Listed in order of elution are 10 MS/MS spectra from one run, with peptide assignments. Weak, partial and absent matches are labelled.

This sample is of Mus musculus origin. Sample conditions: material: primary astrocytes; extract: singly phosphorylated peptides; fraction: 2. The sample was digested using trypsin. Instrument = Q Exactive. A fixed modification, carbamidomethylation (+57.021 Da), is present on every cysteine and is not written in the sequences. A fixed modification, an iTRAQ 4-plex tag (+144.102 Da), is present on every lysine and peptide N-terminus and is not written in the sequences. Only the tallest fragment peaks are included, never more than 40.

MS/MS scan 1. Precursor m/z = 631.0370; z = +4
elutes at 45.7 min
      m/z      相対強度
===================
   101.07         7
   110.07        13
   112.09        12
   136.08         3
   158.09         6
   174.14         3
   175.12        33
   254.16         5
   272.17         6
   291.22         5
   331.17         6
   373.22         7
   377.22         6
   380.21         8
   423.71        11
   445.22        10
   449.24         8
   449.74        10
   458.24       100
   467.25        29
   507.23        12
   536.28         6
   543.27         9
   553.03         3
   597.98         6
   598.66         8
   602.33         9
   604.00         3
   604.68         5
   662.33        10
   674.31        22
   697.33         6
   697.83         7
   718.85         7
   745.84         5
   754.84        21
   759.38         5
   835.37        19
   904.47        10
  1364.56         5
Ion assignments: y_1 +R at 175.12; y_3 +PT at 373.22; y_4 +Y at 536.28; y_8^2+ at 507.23; b_2 +GE at 331.17; b_4 +GG at 445.22; b_7 +FQD at 835.37; b_11^2+ at 697.33; b_12^2+ +D at 754.84; y_1-NH3 at 158.09; y_6-H3PO4 at 662.33; y_8-H3PO4^2+ at 458.24; b_12-H2O^2+ at 745.84; a_1 at 174.14; internal PR at 254.16; imm Q at 101.07; imm H at 110.07; imm R-NH3 at 112.09; imm Y at 136.08; b_11^2+ 13C at 697.83
Leading candidate: GEGGFQDHQHRDPRGS[Phospho]YPTR 90%
Error: +0.9 ppm
Intensity explained: 62%
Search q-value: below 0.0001
Taxon: Mus musculus

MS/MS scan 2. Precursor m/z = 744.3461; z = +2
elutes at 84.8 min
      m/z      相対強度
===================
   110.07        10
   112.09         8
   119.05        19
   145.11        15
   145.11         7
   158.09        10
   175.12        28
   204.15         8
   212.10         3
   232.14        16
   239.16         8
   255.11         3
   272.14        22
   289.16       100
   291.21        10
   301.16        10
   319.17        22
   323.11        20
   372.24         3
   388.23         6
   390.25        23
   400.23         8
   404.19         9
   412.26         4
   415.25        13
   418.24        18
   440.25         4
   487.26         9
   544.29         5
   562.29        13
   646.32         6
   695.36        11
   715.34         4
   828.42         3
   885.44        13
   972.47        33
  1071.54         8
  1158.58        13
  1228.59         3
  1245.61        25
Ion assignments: y_1 +R at 175.12; y_2 +N at 289.16; y_3 +D at 404.19; y_5 +LE at 646.32; b_1 +S at 232.14; b_2 +S at 319.17; b_3 +V at 418.24; b_5 +SG at 562.29; y_1-NH3 at 158.09; y_2-NH3 at 272.14; y_6-H3PO4 at 715.34; y_7-H3PO4 at 828.42; y_8-H3PO4 at 885.44; y_9-H3PO4 at 972.47; y_10-H3PO4 at 1071.54; y_11-H3PO4 at 1158.58; b_2-H2O at 301.16; b_3-H2O at 400.23; b_4-H2O at 487.26; b_5-H2O at 544.29; a_1 at 204.15; a_3 at 390.25; p-H3PO4^2+ at 695.36; imm R-NH3 at 112.09; tag ion at 145.11
Leading candidate: SSVSGIS[Phospho]LEDNR 99%
Error: -0.7 ppm
Intensity explained: 75%
Taxon: Mus musculus

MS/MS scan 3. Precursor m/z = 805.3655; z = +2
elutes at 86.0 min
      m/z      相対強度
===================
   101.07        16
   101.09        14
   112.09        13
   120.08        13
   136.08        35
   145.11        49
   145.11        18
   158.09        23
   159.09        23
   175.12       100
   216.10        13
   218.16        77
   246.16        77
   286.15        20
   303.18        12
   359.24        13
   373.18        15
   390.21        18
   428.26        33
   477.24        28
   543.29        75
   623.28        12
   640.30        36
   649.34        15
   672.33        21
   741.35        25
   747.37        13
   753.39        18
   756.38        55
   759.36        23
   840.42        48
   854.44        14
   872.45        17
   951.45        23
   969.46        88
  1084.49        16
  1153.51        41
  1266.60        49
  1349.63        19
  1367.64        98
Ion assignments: y_1 +R at 175.12; y_2 +Q at 303.18; y_3 +S at 390.21; y_4 +S at 477.24; y_5 +Y at 640.30; y_6 +I at 753.39; y_7 +S at 840.42; y_8 +E at 969.46; y_9 +D at 1084.49; b_1 +T at 246.16; b_2 +L at 359.24; y_1-NH3 at 158.09; y_2-NH3 at 286.15; y_3-NH3 at 373.18; y_5-NH3 at 623.28; y_8-H2O at 951.45; y_10-H3PO4 at 1153.51; y_11-H3PO4 at 1266.60; b_3-H3PO4 at 428.26; b_4-H3PO4 at 543.29; b_5-H3PO4 at 672.33; b_6-H3PO4 at 759.36; b_7-H3PO4 at 872.45; a_1 at 218.16; p-H3PO4^2+ at 756.38; internal SQ at 216.10; imm Q at 101.07; imm R-NH3 at 112.09; imm Y at 136.08; tag ion at 145.11
Leading candidate: TLS[Phospho]DESIYSSQR 99%
Error: +0.6 ppm
Intensity explained: 81%
Taxon: Mus musculus

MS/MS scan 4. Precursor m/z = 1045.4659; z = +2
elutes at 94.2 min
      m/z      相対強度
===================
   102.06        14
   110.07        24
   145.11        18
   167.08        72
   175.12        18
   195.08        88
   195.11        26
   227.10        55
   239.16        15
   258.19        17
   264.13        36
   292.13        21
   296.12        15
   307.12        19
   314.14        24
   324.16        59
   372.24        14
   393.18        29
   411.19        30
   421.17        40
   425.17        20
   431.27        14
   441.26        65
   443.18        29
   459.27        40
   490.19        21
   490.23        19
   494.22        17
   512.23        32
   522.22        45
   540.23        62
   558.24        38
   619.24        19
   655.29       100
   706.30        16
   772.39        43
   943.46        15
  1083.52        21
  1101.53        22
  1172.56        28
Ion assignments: y_5 at 558.24; y_6 +P at 655.29; b_1 +L at 258.19; b_3 +GG at 372.24; b_4 +S at 459.27; y_2-H2O at 227.10; y_3-H2O at 314.14; y_4-H2O at 443.18; y_5-H2O at 540.23; b_4-H2O at 441.26; b_11-NH3 at 1083.52; a_4 at 431.27; internal PPE at 324.16; internal PPES at 411.19; imm E at 102.06; tag ion at 145.11
Leading candidate: LGGSPTNGNSAAPS[Phospho]PPESEP 90%
Error: +2.4 ppm
Intensity explained: 46%
Taxon: Mus musculus

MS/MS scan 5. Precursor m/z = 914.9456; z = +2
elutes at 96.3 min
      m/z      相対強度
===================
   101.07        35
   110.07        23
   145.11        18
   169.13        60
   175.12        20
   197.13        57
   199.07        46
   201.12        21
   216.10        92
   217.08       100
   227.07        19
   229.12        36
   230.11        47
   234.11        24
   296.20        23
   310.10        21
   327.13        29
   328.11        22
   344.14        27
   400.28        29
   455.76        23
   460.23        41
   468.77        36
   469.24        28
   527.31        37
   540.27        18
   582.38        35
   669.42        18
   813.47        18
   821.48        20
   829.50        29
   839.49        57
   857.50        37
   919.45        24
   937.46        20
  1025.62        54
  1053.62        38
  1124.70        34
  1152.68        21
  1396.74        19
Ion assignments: y_2 +QS at 234.11; b_2 +VR at 400.28; y_2-H2O at 216.10; y_2-NH3 at 217.08; b_4-H2O at 582.38; b_5-H2O at 669.42; b_7-H3PO4 at 857.50; b_7-H2O at 937.46; b_7-H2O^2+ at 469.24; b_9-H3PO4 at 1053.62; b_9-H3PO4^2+ at 527.31; b_10-H3PO4 at 1152.68; b_12-H3PO4 at 1396.74; internal PVV at 296.20; internal VED at 344.14; internal PVVED at 540.27; imm Q at 101.07; tag ion at 145.11
Leading candidate: VRISSST[Phospho]PVVEDTQS 55%; else VRIS[Phospho]SSTPVVEDTQS 15%; else VRISSS[Phospho]TPVVEDTQS 10%; else VRISS[Phospho]STPVVEDTQS 10%
Too few site-determining ions to place the modification firmly.
Taxon: Mus musculus

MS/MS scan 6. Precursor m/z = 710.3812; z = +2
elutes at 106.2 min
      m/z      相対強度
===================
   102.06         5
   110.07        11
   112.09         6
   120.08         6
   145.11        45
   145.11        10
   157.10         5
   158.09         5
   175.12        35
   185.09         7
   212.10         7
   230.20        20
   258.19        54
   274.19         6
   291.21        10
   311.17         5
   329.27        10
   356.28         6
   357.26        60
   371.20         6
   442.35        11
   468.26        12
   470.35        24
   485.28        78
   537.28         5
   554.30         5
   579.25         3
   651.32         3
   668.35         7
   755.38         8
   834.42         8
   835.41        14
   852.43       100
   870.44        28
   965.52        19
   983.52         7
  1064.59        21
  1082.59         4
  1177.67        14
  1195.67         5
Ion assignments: y_1 +R at 175.12; y_2 +V at 274.19; y_4 +PN at 485.28; b_1 +L at 258.19; b_2 +V at 357.26; b_3 +L at 470.35; y_1-NH3 at 158.09; y_3-NH3 at 371.20; y_4-NH3 at 468.26; y_5-H3PO4 at 554.30; y_6-H3PO4 at 668.35; y_7-H3PO4 at 755.38; y_8-H3PO4 at 852.43; y_9-H3PO4 at 965.52; y_10-H3PO4 at 1064.59; a_1 at 230.20; a_2 at 329.27; a_3 at 442.35; internal PS-CO at 157.10; internal PS at 185.09; internal PN at 212.10; internal PNV at 311.17; imm R-NH3 at 112.09; tag ion at 145.11
Leading candidate: LVLPSNS[Phospho]PNVR 98%
Error: +5.2 ppm
Intensity explained: 80%
Taxon: Mus musculus

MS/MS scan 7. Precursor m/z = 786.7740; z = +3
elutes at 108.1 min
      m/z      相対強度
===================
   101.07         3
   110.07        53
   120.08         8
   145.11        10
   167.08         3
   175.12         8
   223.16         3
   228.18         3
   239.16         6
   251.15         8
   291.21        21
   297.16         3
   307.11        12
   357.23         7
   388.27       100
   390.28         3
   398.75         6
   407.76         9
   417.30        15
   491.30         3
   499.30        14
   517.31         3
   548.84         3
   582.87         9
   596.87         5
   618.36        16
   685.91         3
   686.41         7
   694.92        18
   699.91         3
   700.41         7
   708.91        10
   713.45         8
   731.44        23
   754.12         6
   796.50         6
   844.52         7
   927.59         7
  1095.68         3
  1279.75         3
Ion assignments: y_1 +K at 291.21; y_2 +P at 388.27; y_3 +E at 517.31; y_4 +T at 618.36; y_5 +L at 731.44; y_6 +L at 844.52; y_7^2+ +H at 491.30; b_1 +K at 417.30; b_4 +PAQ at 713.45; b_4^2+ at 357.23; b_5^2+ +T at 407.76; b_6 +L at 927.59; y_3-H2O at 499.30; b_5-H2O at 796.50; b_5-H2O^2+ at 398.75; b_8-H3PO4 at 1095.68; b_9-H3PO4^2+ at 596.87; b_10-H3PO4 at 1279.75; b_11-H3PO4^2+ at 708.91; p-H3PO4^3+ at 754.12; internal HL-CO at 223.16; internal HL at 251.15; internal PAQ at 297.16; imm Q at 101.07; imm H at 110.07; tag ion at 145.11
Leading candidate: KPAQTLVS[Phospho]PSHLLTEPK 85%; else KPAQTLVSPS[Phospho]HLLTEPK 5%
Too few site-determining ions to place the modification firmly.
Error: -3.5 ppm
Intensity explained: 79%
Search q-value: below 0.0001
Taxon: Mus musculus

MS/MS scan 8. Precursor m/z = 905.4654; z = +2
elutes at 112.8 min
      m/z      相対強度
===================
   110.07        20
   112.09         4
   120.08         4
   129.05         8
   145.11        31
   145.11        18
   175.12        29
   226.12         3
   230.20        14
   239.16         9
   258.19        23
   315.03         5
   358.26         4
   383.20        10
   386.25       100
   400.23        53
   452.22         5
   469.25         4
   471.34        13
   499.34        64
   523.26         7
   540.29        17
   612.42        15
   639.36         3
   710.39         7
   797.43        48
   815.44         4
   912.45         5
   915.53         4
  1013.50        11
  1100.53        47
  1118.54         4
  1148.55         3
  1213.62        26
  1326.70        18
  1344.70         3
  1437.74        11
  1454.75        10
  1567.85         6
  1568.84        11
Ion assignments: y_1 +R at 175.12; y_3 +PQ at 400.23; b_1 +I at 258.19; b_2 +Q at 386.25; b_3 +I at 499.34; b_4 +I at 612.42; b_7 +STD at 915.53; y_3-NH3 at 383.20; y_4-H3PO4 at 469.25; y_5-H3PO4 at 540.29; y_6-H3PO4 at 639.36; y_7-H3PO4 at 710.39; y_8-H3PO4 at 797.43; y_9-H3PO4 at 912.45; y_10-H3PO4 at 1013.50; y_11-H3PO4 at 1100.53; y_12-H3PO4 at 1213.62; y_13-H3PO4 at 1326.70; y_14-H3PO4 at 1454.75; a_1 at 230.20; a_2 at 358.26; a_3 at 471.34; internal PQ at 226.12; imm R-NH3 at 112.09; tag ion at 145.11
Leading candidate: IQIISTDSAVAS[Phospho]PQR 99%
Error: +0.4 ppm
Intensity explained: 83%
Taxon: Mus musculus

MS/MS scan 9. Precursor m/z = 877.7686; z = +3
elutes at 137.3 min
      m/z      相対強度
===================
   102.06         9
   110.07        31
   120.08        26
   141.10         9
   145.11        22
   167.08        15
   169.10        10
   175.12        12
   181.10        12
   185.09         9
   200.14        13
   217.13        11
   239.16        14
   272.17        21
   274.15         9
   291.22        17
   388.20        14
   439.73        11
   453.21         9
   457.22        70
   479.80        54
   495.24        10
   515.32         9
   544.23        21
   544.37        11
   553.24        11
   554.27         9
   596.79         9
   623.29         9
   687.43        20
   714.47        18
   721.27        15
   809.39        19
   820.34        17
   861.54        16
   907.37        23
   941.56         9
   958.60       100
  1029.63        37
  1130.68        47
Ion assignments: y_1 +R at 175.12; y_2 +P at 272.17; y_3 +K at 544.37; y_5 +GL at 714.47; y_6 +F at 861.54; y_7 +P at 958.60; y_7^2+ at 479.80; y_8 +A at 1029.63; y_8^2+ at 515.32; y_9 +T at 1130.68; b_1 +E at 274.15; b_2 +N at 388.20; y_7-NH3 at 941.56; b_3-H3PO4 at 457.22; b_4-H3PO4 at 554.27; b_5-H3PO4 at 721.27; b_6-H3PO4 at 820.34; b_7-H3PO4 at 907.37; internal AP-CO at 141.10; internal SP-H2O at 167.08; internal AP at 169.10; internal SP at 185.09; internal PFGLK at 687.43; imm E at 102.06; imm F at 120.08; tag ion at 145.11
Leading candidate: ENS[Phospho]PS[Phospho]VSPTANITAPFGLKPR 55%; else ENS[Phospho]PSVS[Phospho]PTANITAPFGLKPR 40%
Too few site-determining ions to place the modification firmly.
Taxon: Mus musculus

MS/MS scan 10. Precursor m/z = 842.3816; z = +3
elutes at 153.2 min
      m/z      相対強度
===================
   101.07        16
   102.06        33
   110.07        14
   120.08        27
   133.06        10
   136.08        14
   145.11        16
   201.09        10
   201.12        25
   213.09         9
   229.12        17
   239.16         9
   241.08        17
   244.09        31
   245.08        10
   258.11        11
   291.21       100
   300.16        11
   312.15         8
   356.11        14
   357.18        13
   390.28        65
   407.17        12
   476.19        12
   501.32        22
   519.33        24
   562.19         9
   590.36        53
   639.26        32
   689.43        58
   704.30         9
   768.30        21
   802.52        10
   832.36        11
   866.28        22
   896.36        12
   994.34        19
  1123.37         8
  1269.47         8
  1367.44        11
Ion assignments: y_1 +K at 291.21; y_2 +V at 390.28; y_3 +E at 519.33; y_4 +A at 590.36; y_5 +V at 689.43; y_6 +I at 802.52; b_2 +M[Oxidation]D at 407.17; b_5 +S[Phospho]YE at 866.28; b_6 +Q at 994.34; b_7 +E at 1123.37; b_9 +ED at 1367.44; y_3-H2O at 501.32; b_3-H3PO4 at 476.19; b_4-H3PO4 at 639.26; b_5-H3PO4 at 768.30; b_6-H3PO4 at 896.36; b_9-H3PO4 at 1269.47; internal AE at 201.09; internal DI-CO at 201.12; internal DI at 229.12; internal DQ at 244.09; internal ED at 245.08; internal EQ at 258.11; internal VAE at 300.16; internal IDQ at 357.18; imm Q at 101.07; imm E at 102.06; imm Y at 136.08; tag ion at 145.11
Leading candidate: M[Oxidation]DS[Phospho]YEQEEDIDQIVAEVK 99%
Error: +2.3 ppm
Intensity explained: 84%
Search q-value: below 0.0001
Taxon: Mus musculus